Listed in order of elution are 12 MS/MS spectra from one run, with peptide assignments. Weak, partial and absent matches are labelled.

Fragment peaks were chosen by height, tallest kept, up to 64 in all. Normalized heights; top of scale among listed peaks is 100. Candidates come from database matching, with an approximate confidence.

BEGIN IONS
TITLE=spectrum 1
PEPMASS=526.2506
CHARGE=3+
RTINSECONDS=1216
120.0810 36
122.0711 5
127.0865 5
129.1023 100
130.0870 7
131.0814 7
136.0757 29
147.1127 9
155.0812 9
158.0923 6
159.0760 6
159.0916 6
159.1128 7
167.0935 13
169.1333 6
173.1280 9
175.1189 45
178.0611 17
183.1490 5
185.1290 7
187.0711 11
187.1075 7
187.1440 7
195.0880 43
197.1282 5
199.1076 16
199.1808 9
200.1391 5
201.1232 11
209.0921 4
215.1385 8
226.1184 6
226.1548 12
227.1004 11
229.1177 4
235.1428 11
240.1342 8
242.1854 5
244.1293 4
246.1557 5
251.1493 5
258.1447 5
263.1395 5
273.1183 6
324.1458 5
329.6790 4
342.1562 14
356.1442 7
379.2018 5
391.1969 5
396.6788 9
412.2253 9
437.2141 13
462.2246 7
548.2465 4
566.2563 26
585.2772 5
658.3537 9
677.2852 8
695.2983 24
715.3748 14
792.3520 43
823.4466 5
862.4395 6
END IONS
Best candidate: GHFKDVTPEEFDR - 0.99
Molecular formula: C70H101N19O23
Precursor neutral mass: 1575.730 Da
Peptide ends: one end was not made by the enzyme
Peak identities: 175.1189 y1 +R | 437.2141 y3 +FD | 566.2563 y4 +E | 695.2983 y5 +E | 792.3520 y6 +P | 396.6788 y6++ | 195.0880 b2 +GH | 342.1562 b3 +F | 585.2772 b5 +KD | 158.0923 y1-NH3 | 273.1183 y2-NH3 | 548.2465 y4-H2O | 677.2852 y5-H2O | 324.1458 b3-H2O | 167.0935 a2 | 356.1442 internal PEE | 391.1969 internal FKD | 120.0810 immonium F

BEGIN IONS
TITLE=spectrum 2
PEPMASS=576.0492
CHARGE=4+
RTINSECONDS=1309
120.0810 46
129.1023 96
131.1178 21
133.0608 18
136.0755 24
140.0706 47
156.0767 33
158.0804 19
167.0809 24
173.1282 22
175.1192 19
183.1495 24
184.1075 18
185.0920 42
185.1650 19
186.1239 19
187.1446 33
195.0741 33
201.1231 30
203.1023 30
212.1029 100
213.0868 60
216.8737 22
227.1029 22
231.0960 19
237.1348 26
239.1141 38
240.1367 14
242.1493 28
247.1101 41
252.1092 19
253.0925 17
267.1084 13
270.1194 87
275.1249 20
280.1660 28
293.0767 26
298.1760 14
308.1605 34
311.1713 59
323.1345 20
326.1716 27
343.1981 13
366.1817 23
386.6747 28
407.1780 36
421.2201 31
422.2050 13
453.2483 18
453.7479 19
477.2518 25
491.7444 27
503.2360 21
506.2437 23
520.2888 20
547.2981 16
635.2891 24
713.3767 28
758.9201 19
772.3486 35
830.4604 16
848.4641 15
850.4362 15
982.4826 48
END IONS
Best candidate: ETIQPNVVHTTVPIHEVHHN - 0.90
Molecular formula: C101H157N31O31
Precursor neutral mass: 2300.168 Da
Peptide ends: one end was not made by the enzyme
Peak identities: 133.0608 y1 +N | 270.1194 y2 +H | 407.1780 y3 +H | 506.2437 y4 +V | 635.2891 y5 +E | 772.3486 y6 +H | 386.6747 y6++ | 982.4826 y8 +PI | 491.7444 y8++ | 231.0960 b2 +ET | 252.1092 y2-H2O | 253.0925 y2-NH3 | 213.0868 b2-H2O | 326.1716 b3-H2O | 203.1023 a2 | 280.1660 internal TVP-H2O | 298.1760 internal TVP | 311.1713 internal PNV | 343.1981 internal TIQ | 453.2483 internal IQPN | 503.2360 internal HEVH | 547.2981 internal PNVVH | 713.3767 internal PIHEVH

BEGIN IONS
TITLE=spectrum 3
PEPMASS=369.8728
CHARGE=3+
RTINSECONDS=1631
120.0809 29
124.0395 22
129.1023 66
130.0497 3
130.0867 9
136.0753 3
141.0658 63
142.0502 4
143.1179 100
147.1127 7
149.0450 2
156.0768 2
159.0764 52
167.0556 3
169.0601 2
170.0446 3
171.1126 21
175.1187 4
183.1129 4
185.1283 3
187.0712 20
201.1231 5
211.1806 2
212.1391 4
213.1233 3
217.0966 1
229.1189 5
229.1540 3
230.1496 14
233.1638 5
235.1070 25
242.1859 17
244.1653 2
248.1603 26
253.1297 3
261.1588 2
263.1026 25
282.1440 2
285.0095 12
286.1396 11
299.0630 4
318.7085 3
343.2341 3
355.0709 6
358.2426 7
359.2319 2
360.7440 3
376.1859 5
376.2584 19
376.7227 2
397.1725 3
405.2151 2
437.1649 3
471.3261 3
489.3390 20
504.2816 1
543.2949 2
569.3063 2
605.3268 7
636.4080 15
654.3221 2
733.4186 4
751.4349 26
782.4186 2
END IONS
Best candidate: GEGLDFLKTK - 0.99
Molecular formula: C50H82N12O16
Precursor neutral mass: 1106.597 Da
Peptide ends: one end was not made by the enzyme
Peak identities: 147.1127 y1 +K | 248.1603 y2 +T | 376.2584 y3 +K | 489.3390 y4 +L | 636.4080 y5 +F | 318.7085 y5++ | 751.4349 y6 +D | 187.0712 b2 +GE | 129.1023 y1-H2O | 130.0867 y1-NH3 | 230.1496 y2-H2O | 358.2426 y3-H2O | 359.2319 y3-NH3 | 471.3261 y4-H2O | 733.4186 y6-H2O | 169.0601 b2-H2O | 159.0764 a2 | 286.1396 internal GLD | 343.2341 internal LKT | 376.1859 internal LDF | 504.2816 internal DFLK | 120.0809 immonium F

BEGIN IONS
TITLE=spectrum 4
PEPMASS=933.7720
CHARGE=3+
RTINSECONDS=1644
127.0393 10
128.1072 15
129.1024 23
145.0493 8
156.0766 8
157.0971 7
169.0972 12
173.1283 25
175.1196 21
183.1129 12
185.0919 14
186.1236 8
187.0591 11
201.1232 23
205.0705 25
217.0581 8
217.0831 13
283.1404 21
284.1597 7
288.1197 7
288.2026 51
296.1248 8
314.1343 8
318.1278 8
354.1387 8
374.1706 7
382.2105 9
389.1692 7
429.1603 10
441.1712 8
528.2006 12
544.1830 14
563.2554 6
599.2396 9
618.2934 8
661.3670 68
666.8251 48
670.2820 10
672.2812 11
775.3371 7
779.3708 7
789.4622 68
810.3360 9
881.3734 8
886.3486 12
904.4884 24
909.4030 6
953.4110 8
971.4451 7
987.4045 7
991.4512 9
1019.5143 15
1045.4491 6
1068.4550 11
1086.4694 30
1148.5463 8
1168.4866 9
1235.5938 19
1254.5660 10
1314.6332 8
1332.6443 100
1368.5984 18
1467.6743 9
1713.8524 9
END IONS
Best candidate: VTTDAASSHTDPANVPSEDDKPFEIR - 0.99
Molecular formula: C118H183N33O46
Precursor neutral mass: 2798.294 Da
Peptide ends: one end was not made by the enzyme
Peak identities: 175.1196 y1 +R | 288.2026 y2 +I | 661.3670 y5 +PFE | 789.4622 y6 +K | 904.4884 y7 +D | 1019.5143 y8 +D | 1148.5463 y9 +E | 1235.5938 y10 +S | 618.2934 y10++ | 1332.6443 y11 +P | 666.8251 y11++ | 1713.8524 y15 | 201.1232 b2 +VT | 971.4451 b10 | 1086.4694 b11 +D | 1254.5660 b13 +PA | 1368.5984 b14 +N | 1467.6743 b15 +V | 1314.6332 y11-H2O | 183.1129 b2-H2O | 284.1597 b3-H2O | 1068.4550 b11-H2O | 173.1283 a2 | 157.0971 internal PS-CO | 169.0972 internal PA | 185.0919 internal PS | 217.0831 internal TD | 283.1404 internal PAN | 288.1197 internal TDA | 296.1248 internal TDP-H2O | 314.1343 internal TDP | 318.1278 internal TTD | 354.1387 internal HTD | 374.1706 internal PFE | 382.2105 internal PANV | 389.1692 internal TTDA | 429.1603 internal PSED | 441.1712 internal SHTD | 672.2812 internal PSEDDK

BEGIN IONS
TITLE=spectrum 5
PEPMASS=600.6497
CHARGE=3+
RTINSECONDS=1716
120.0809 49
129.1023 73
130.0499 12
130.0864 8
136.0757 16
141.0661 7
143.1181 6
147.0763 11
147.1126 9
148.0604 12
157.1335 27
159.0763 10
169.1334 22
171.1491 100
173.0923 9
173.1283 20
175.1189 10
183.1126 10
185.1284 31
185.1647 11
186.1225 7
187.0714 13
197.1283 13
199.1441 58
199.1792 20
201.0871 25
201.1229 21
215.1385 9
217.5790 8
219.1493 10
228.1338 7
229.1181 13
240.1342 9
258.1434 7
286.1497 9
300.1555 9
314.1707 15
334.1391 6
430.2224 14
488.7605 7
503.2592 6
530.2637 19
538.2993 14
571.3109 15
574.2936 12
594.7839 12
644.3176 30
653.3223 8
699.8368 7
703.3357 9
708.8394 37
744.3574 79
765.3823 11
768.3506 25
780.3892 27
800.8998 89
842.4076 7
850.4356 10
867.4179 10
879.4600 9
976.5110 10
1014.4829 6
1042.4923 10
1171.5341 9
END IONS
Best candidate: VVIAEVEAEREAAERGA isolated at M+1 - 0.99
Molecular formula: C75H127N23O28
Precursor neutral mass: 1798.927 Da (M+1 peak)
Peak identities: 147.0763 y2 +GA | 503.2592 y5 +AER | 574.2936 y6 +A | 703.3357 y7 +E | 430.2224 y8++ +R | 530.2637 y10++ +AE | 594.7839 y11++ +E | 644.3176 y12++ +V | 708.8394 y13++ +E | 744.3574 y14++ +A | 800.8998 y15++ +I | 850.4356 y16++ +V | 199.1441 b2 +VV | 286.1497 y3-NH3 | 842.4076 y8-NH3 | 1042.4923 y10-NH3 | 1171.5341 y11-NH3 | 699.8368 y13-H2O++ | 171.1491 a2 | 157.1335 internal IA-CO | 173.0923 internal AE-CO | 185.1284 internal IA | 201.0871 internal AE | 201.1229 internal EV-CO | 229.1181 internal EV | 300.1555 internal AEV | 314.1707 internal IAE

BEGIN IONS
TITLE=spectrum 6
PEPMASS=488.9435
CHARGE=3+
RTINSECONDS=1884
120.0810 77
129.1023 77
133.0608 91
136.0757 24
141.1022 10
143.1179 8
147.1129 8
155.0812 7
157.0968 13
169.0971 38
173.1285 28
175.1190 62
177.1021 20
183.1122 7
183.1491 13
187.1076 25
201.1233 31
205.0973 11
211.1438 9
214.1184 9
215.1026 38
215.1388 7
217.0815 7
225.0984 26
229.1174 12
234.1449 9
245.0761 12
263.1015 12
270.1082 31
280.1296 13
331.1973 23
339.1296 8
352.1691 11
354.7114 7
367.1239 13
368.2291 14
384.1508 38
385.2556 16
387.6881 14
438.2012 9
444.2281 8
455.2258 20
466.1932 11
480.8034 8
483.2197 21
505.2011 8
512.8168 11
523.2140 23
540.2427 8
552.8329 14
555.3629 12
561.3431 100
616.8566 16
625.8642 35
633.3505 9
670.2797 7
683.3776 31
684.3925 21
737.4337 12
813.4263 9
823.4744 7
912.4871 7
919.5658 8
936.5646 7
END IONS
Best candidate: VDEPALREGLPLR - 0.99
Molecular formula: C64H109N19O20
Precursor neutral mass: 1463.809 Da
Peptide ends: one end was not made by the enzyme
Peak identities: 175.1190 y1 +R | 385.2556 y3 +PL | 555.3629 y5 +GL | 512.8168 y9++ | 561.3431 y10++ +P | 625.8642 y11++ +E | 683.3776 y12++ +D | 215.1026 b2 +VD | 368.2291 y3-NH3 | 823.4744 y7-NH3 | 936.5646 y8-NH3 | 552.8329 y10-NH3++ | 616.8566 y11-H2O++ | 187.1076 a2

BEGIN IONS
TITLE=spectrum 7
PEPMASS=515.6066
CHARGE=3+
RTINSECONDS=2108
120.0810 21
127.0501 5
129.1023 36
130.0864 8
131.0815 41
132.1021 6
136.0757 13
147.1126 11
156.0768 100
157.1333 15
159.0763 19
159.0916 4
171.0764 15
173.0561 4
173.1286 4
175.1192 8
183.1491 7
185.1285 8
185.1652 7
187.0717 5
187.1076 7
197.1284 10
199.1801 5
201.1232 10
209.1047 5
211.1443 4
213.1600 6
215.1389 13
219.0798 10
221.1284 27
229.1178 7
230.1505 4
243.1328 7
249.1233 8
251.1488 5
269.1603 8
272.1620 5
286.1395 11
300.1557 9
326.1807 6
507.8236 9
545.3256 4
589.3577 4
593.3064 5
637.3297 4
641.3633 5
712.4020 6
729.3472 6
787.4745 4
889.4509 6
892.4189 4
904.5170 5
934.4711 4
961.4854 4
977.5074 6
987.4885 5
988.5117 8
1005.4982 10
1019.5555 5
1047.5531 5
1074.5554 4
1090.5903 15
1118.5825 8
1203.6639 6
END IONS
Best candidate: SAIADVVAREYTIH - 0.80
Precursor neutral mass: 1543.798 Da
Peak identities: 156.0768 y1 +H | 269.1603 y2 +I | 889.4509 y7 | 988.5117 y8 +V | 637.3297 y11++ +ADV | 159.0763 b2 +SA | 272.1620 b3 +I | 251.1488 y2-H2O | 131.0815 a2 | 286.1395 internal ADV | 300.1557 internal IAD | 136.0757 immonium Y

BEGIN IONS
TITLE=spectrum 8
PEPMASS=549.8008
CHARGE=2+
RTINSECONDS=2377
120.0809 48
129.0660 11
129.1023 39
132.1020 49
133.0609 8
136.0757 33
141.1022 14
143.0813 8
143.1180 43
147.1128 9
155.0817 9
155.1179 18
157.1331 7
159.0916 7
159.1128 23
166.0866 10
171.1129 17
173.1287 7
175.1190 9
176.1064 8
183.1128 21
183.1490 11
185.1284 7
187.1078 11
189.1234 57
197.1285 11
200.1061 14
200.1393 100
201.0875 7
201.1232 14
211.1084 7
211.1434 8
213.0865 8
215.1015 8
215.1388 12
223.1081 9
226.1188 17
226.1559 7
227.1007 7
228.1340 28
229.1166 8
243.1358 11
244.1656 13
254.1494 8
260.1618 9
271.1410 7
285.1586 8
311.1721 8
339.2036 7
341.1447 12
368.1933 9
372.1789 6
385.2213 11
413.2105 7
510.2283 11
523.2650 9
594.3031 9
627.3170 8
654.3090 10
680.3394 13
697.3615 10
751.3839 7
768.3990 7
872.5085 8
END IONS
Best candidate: NIGGAGGIGAAAGL - 0.99
Molecular formula: C46H79N15O16
Precursor neutral mass: 1097.587 Da
Peptide ends: one end was not made by the enzyme
Peak identities: 132.1020 y1 +L | 189.1234 y2 +G | 260.1618 y3 +A | 228.1340 b2 +NI | 285.1586 b3 +G | 413.2105 b5 +GA | 697.3615 b9 | 768.3990 b10 +A | 171.1129 y2-H2O | 211.1084 b2-NH3 | 510.2283 b7-NH3 | 680.3394 b9-NH3 | 200.1393 a2 | 385.2213 a5 | 271.1410 internal GAAA

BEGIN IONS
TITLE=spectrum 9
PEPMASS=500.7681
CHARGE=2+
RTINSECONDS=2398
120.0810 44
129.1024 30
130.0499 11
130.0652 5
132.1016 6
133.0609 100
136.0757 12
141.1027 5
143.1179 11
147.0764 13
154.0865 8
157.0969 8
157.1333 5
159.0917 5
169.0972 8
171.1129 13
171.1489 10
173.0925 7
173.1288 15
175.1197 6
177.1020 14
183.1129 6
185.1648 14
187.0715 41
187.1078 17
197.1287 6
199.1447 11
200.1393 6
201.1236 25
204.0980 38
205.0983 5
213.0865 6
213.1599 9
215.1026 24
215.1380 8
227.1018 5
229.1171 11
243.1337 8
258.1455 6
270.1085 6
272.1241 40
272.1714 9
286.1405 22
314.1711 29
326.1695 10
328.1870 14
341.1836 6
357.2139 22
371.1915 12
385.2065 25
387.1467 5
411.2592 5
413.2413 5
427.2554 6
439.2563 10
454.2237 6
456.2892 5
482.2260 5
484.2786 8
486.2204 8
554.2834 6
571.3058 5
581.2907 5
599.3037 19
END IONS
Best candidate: VGDIVDVVAN - 0.99
Molecular formula: C43H73N11O16
Precursor neutral mass: 999.522 Da
Peptide ends: one end was not made by the enzyme
Peak identities: 133.0609 y1 +N | 204.0980 y2 +A | 157.0969 b2 +VG | 272.1241 b3 +D | 385.2065 b4 +I | 484.2786 b5 +V | 599.3037 b6 +D | 187.0715 y2-NH3 | 286.1405 y3-NH3 | 581.2907 b6-H2O | 129.1024 a2 | 357.2139 a4 | 571.3058 a6 | 314.1711 internal VDV | 328.1870 internal DIV | 413.2413 internal VDVV | 427.2554 internal IVDV

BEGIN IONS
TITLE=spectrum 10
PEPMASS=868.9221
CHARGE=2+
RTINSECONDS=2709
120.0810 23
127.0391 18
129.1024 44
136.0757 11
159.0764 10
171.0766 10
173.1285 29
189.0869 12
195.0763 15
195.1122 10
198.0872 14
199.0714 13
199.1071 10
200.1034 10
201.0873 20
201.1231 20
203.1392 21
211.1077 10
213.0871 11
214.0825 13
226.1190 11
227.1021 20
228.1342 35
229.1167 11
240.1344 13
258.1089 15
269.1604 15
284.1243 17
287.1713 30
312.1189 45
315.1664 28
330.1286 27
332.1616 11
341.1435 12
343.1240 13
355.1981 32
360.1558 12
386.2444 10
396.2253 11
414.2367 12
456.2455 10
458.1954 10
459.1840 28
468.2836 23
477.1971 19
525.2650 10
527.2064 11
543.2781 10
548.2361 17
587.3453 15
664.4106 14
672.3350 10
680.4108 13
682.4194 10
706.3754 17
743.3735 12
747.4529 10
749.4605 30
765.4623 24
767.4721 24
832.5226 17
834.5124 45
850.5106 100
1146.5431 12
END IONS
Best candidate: GTGVVEFAQAADAETSIA - 0.90
Molecular formula: C74H117N19O29
Precursor neutral mass: 1735.830 Da
Peptide ends: one end was not made by the enzyme
Peak identities: 203.1392 y2 +IA | 159.0764 b2 +GT | 315.1664 b4 +GV | 414.2367 b5 +V | 543.2781 b6 +E | 1146.5431 b12 | 198.0872 b3-H2O | 396.2253 b5-H2O | 525.2650 b6-H2O | 672.3350 b7-H2O | 743.3735 b8-H2O | 287.1713 a4 | 120.0810 immonium F

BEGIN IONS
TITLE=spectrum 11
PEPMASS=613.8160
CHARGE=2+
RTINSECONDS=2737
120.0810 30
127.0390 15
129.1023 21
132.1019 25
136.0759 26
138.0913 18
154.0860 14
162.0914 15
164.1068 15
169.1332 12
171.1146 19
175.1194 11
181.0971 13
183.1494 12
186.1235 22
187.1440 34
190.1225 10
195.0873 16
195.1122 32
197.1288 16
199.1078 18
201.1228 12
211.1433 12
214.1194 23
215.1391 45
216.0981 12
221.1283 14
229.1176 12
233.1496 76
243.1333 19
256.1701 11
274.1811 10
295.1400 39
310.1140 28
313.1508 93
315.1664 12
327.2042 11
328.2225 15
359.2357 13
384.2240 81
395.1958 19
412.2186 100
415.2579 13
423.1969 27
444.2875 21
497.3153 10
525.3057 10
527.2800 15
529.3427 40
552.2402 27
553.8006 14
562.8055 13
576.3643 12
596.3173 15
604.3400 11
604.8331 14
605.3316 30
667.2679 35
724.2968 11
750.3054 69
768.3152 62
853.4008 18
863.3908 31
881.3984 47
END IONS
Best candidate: HGDIEDTLLTL - 0.99
Molecular formula: C53H87N13O20
Precursor neutral mass: 1225.617 Da
Peptide ends: one end was not made by the enzyme
Peak identities: 132.1019 y1 +L | 233.1496 y2 +T | 195.0873 b2 +HG | 310.1140 b3 +D | 423.1969 b4 +I | 552.2402 b5 +E | 667.2679 b6 +D | 768.3152 b7 +T | 881.3984 b8 +L | 215.1391 y2-H2O | 328.2225 y3-H2O | 750.3054 b7-H2O | 863.3908 b8-H2O | 853.4008 a8

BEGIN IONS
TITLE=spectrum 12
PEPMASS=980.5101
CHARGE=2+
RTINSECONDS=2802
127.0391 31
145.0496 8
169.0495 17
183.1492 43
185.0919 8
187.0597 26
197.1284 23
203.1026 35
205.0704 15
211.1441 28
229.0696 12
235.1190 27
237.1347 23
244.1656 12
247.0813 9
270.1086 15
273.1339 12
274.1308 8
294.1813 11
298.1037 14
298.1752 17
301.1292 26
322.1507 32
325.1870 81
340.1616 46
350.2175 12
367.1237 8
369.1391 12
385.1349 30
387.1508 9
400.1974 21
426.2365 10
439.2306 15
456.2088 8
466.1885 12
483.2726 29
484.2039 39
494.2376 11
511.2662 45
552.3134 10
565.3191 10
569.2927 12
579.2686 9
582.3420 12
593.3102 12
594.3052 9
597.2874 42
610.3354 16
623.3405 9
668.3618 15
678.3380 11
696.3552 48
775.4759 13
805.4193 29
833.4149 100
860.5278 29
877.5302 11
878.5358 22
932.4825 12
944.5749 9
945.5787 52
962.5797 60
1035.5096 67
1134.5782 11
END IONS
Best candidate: ITTPINWVPGDDVIVHPS - 0.90
Molecular formula: C90H138N22O27
Precursor neutral mass: 1959.006 Da
Peptide ends: one end was not made by the enzyme
Peak identities: 203.1026 y2 +PS | 340.1616 y3 +H | 439.2306 y4 +V | 552.3134 y5 +I | 1035.5096 y10 | 1134.5782 y11 +V | 185.0919 y2-H2O | 322.1507 y3-H2O | 197.1284 b2-H2O | 298.1752 b3-H2O | 623.3405 b6-NH3

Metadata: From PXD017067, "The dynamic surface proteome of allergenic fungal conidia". Conditions of this sample: organism: Alternaria alternata; material: resting conidia. Digestion of the proteins employed trypsin. Source instrument: Q Exactive.